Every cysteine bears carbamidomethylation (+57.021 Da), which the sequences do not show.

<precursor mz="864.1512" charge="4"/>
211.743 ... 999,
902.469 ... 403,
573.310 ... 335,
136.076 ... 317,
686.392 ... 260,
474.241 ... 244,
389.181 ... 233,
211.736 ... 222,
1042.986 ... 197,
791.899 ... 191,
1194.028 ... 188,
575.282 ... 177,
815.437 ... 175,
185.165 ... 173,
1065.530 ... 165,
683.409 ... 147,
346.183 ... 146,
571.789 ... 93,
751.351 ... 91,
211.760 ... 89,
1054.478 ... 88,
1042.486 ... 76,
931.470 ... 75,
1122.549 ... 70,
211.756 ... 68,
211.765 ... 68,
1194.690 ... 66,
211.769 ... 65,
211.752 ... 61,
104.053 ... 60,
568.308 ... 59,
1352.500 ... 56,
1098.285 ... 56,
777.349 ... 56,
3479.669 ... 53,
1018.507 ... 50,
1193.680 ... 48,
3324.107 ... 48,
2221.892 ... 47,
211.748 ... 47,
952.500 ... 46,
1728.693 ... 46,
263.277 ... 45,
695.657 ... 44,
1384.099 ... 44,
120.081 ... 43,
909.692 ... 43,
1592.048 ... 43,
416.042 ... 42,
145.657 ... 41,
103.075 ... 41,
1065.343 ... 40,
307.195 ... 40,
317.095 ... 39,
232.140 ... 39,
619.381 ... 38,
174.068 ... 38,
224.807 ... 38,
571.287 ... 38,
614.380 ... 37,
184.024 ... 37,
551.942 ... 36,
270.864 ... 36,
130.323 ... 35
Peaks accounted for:
232.140 → y2+ +GR
346.183 → y3+ +N
474.241 → y4+ +Q
573.310 → y5+ +V
686.392 → y6+ +I
815.437 → y7+ +E
902.469 → y8+ +S
1065.530 → y9+ +Y
1122.549 → y10+ +G
104.053 → immonium M
136.076 → immonium Y
Interpretation: ARDEGATGLRPSGTVSCPICMDGYSEIVQNGR
Posterior probability: 90%
PTMs: only the fixed ones
Theoretical neutral mass: 3452.5871 Da
Error: -3.3 ppm
Source protein: E3 ubiquitin-protein ligase RNF4 (RNF4, P78317)
Protein positions: 116-147
Precursor neutral mass: 3452.576 Da
Residues the ladder does not order: A1-D22, G31-R32

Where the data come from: Taxonomy: Homo sapiens. The sample: strain: U2OS; material: cells; extract: SUMO-modified peptides enriched; method: Q Exactive HF, fractionated; fraction: fraction 5. MS/MS fragmentation: HCD.